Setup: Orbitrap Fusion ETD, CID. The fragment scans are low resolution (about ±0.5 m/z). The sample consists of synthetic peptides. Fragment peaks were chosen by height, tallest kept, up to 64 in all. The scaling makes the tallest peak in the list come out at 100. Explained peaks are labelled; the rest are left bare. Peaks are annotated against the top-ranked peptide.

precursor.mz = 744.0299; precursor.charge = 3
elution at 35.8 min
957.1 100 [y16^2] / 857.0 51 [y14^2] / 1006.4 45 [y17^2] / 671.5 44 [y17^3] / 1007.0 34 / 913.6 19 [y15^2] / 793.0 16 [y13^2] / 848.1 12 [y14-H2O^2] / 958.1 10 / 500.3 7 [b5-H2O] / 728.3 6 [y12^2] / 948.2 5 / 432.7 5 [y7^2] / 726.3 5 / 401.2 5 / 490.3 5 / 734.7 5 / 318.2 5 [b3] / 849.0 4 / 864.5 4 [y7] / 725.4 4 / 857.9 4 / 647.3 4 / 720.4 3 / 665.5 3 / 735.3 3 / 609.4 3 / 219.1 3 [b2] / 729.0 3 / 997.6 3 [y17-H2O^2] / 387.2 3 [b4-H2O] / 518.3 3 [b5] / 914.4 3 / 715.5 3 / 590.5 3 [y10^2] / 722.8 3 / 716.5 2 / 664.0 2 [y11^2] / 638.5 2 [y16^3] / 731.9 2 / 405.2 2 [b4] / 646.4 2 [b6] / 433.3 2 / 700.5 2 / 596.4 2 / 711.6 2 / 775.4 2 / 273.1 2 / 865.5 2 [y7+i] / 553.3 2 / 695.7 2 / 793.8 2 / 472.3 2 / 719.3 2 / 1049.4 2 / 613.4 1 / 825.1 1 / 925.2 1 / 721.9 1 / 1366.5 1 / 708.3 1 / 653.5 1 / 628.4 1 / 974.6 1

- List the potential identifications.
  AFVSIQEEM[+15.9949]AEDPLTYKSR
Confidence: 99%
Also possible: none

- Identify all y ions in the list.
  y7, y10, y11, y12, y13, y14, y15, y16 and y17.

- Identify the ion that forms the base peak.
  The peak at m/z 957.1 is y16^2: the last 16 residues (SIQEEMAEDPLTYKSR), charge 2+.

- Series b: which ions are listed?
  b2, b3, b4, b5 and b6.